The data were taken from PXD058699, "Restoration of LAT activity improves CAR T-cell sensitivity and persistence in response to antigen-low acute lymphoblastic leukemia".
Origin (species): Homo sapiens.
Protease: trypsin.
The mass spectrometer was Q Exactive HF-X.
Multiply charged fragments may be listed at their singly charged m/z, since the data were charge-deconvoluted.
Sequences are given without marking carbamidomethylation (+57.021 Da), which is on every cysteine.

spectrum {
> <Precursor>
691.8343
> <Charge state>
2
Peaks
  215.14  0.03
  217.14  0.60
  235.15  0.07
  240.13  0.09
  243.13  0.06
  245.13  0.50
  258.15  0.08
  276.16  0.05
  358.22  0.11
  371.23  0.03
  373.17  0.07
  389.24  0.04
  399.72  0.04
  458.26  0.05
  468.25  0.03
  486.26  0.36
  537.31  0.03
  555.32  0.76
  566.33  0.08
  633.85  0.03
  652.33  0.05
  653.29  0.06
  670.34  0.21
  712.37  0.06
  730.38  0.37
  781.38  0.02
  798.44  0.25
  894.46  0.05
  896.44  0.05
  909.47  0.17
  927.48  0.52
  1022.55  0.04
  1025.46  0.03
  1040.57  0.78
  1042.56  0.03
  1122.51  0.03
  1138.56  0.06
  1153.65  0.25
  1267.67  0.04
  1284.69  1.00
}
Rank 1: MLIEKDPS(+79.97)LEK
Estimated confidence: 0.99
Mods: phosphorylation on S8
Chemical formula: C57H100N13O22PS
Monoisotopic mass: 1381.6564 Da
Explained intensity: 74%
Backbone bonds with an ion: 5 of 10
Protein match: Periphilin-1 (PPHLN1, Q8NEY8)
Taxon: Homo sapiens
Order not fixed by the main ion series: M1-L2, E4-D6, P7-S8, E10-K11
Peaks accounted for: 276.16 is y2+, 389.24 is y3+, 653.29 is y5+, 1025.46 is y8+, 245.13 is b2+, 358.22 is b3+, 730.38 is b6+, 258.15 is y2-H2O+, 371.23 is y3-H2O+, 458.26 is y4-H3PO4+, 555.32 is y5-H3PO4+, 670.34 is y6-H3PO4+, 798.44 is y7-H3PO4+, 399.72 is y7-H3PO4++, 927.48 is y8-H3PO4+, 1040.57 is y9-H3PO4+, 1153.65 is y10-H3PO4+, 712.37 is b6-H2O+, 217.14 is a2+, 215.14 is internal IE-CO, 243.13 is internal IE, 373.17 is internal EKD, 486.26 is internal IEKD